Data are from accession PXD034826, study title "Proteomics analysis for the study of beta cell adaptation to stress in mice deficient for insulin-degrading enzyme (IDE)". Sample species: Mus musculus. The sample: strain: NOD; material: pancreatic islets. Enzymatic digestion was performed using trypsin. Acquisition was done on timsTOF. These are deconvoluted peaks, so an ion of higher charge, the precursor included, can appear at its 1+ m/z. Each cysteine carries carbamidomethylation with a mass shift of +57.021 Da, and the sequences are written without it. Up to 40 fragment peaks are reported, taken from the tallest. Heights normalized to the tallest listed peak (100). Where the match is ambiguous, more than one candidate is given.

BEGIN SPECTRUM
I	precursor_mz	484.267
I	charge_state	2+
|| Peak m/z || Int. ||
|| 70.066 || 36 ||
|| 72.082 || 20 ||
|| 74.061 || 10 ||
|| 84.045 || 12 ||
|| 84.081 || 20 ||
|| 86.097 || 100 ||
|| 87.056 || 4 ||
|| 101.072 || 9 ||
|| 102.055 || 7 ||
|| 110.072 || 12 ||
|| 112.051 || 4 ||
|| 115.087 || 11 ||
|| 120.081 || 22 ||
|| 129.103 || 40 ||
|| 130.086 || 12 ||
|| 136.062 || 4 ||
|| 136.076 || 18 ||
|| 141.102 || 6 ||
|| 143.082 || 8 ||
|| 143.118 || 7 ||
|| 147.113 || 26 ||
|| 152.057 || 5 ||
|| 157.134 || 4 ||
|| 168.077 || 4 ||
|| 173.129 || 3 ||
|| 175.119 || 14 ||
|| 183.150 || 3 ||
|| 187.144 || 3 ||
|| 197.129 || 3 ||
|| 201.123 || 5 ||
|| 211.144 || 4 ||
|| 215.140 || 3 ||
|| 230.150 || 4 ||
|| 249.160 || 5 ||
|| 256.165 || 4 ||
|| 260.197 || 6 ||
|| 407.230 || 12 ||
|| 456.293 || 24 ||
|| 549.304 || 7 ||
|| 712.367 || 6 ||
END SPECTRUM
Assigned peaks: 147.11 is y_1 +K, 407.23 is y_3 +PY, 549.30 is y_5 +AA, 712.37 is y_6 +Y, 143.08 is b_2 +AA, 256.17 is b_3 +L, 129.10 is y_1-H2O, 130.09 is y_1-NH3, 115.09 is a_2, 70.07 is immonium P, 84.08 is immonium K-NH3, 86.10 is immonium L/I, 136.08 is immonium Y
Candidates:
1. AALYAAPYK | 99%
Modified residues: none
Elemental formula: C47H70N10O12
Theoretical neutral mass: 966.5175 Da
Cleavages seen: 5 of 8
From protein: Glycolipid transfer protein (Gltp, Q9JL62)
Residues: 150-158
Protein's organism: Mus musculus
Precursor neutral mass: 966.519 Da
Residues the ladder does not order: P7-Y8